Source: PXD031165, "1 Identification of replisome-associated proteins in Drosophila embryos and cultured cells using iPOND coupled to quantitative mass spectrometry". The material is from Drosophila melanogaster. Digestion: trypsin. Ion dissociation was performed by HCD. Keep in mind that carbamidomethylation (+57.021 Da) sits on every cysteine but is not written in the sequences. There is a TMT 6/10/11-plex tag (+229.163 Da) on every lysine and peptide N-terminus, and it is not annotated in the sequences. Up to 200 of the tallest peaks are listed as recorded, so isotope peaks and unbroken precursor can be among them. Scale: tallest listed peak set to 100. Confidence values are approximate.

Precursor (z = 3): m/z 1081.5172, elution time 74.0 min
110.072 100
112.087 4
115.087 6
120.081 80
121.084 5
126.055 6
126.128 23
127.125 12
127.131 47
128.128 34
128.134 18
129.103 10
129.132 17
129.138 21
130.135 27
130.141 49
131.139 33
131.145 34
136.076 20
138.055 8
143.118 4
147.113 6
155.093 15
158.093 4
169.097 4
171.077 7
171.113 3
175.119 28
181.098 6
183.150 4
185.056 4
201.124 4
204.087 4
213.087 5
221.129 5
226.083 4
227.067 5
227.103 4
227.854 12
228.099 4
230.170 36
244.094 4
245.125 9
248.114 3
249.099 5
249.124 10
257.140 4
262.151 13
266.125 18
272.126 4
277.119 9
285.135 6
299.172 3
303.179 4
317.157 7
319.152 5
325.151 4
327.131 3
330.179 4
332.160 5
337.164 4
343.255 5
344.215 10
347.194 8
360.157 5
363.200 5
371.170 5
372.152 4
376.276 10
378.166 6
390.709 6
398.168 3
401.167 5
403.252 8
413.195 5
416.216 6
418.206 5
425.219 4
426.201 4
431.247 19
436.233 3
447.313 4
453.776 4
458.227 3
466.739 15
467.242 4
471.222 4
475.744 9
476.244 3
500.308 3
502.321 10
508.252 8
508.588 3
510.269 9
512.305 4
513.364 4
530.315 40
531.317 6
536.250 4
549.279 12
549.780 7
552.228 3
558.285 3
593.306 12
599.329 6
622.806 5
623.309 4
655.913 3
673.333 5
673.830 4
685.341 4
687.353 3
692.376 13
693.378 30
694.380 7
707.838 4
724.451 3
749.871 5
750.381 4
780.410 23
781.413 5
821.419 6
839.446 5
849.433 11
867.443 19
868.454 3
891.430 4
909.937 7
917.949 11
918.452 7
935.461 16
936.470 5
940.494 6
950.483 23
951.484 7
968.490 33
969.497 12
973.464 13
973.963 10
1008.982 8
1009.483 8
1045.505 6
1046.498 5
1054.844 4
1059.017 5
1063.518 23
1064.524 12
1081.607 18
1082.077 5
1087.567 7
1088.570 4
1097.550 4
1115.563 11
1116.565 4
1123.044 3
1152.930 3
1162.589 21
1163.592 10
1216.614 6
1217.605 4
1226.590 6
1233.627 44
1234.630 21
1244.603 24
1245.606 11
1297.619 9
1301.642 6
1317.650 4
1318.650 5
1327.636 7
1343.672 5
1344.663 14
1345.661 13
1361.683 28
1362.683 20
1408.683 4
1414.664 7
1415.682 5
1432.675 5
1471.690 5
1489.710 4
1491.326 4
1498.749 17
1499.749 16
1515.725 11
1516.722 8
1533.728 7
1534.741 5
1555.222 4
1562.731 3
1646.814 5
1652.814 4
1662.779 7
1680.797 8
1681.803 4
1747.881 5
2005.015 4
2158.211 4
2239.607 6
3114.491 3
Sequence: NSVYSSTFETSTFHQAVQNEVM(ox)FTSR [99%]
Mods: oxidation on M22
Chemical formula: C138[13C]4H213N36[15N]O48S
Calculated monoisotopic mass: 3241.5189 Da
Precursor mass error: +3.4 ppm
Intensity explained: 73%
Species: Drosophila melanogaster
Observed mass: 3241.530 Da
Peaks accounted for: 110.072 = immonium H, 120.081 = immonium F, 130.141 = reporter, 127.131 = reporter, 1233.627 = y11-CH4SO, 530.315 = b3, 230.170 = intact tag, 131.145 = reporter, 128.128 = reporter, 968.490 = b7, 131.139 = reporter, 693.378 = b4, 1361.683 = y12-CH4SO, 175.119 = y1, 130.135 = reporter, 1244.603 = b9, 1063.518 = y9-CH4SO, 126.128 = reporter, 950.483 = b7-H2O, 780.410 = b5, 129.138 = reporter, 1162.589 = y10-CH4SO, 1234.630 = y11-CH4SO iso1, 136.076 = immonium Y, 1362.683 = y12-CH4SO iso1, 867.443 = b6, 431.247 = b2, 128.134 = reporter, 266.125 = int(HQ), 1498.749 = y13-CH4SO, 129.132 = reporter, 1499.749 = y13-CH4SO iso1, 935.461 = y8-CH4SO, 262.151 = y2, 692.376 = y6-CH4SO, 973.464 = b15 2+, 593.306 = y5-CH4SO, 969.497 = b7 iso1, 127.125 = reporter, 1064.524 = y9-CH4SO iso1, 1115.563 = b8, 849.433 = b6-H2O, 1515.725 = b12-H2O, 1245.606 = b9 iso1, 973.963 = b15 2+ iso1, 344.215 = b1, 249.124 = int(TF), 502.321 = a3, 1163.592 = y10-CH4SO iso1, 1297.619 = y11, 245.125 = y2-NH3, 277.119 = int(FE), 510.269 = y4, 1009.483 = b16 2+ iso1, 1680.797 = b13, 1008.982 = b16 2+, 1516.722 = b12-H2O iso1, 403.252 = a2, 951.484 = b7-H2O iso1, 1327.636 = b10-H2O, 1662.779 = b13-H2O, 694.380 = b4 iso1, 1533.728 = b12, 1414.664 = b11-H2O, 1087.567 = a8, 940.494 = a7, 378.166 = int(TFE), 1226.590 = y10, 821.419 = y7-CH4SO, 1216.614 = a9, 285.135 = int(FH), 531.317 = b3 iso1, 121.084 = immonium F iso1, 360.157 = int(TFE-H2O), 936.470 = y8-CH4SO iso1, 781.413 = b5 iso1, 413.195 = int(FHQ), 839.446 = a6, 363.200 = y3, 1432.675 = b11, 221.129 = int(TF-CO), 1534.741 = b12 iso1, 471.222 = int(VQNE), 1116.565 = b8 iso1, 112.087 = immonium R-NH3, 244.094 = int(NE), 512.305 = b3-H2O, 257.140 = int(FH-CO), 158.093 = y1-NH3, 1681.803 = b13 iso1, 372.152 = int(QNE), 1097.550 = b8-H2O, 337.164 = int(HQA), 1088.570 = a8 iso1, 143.118 = int(AV-CO), 226.083 = int(NE-H2O), 1652.814 = a13, 868.454 = b6 iso1, 1562.731 = y13, 171.113 = int(AV), 299.172 = int(QAV), 436.233 = int(HQAV)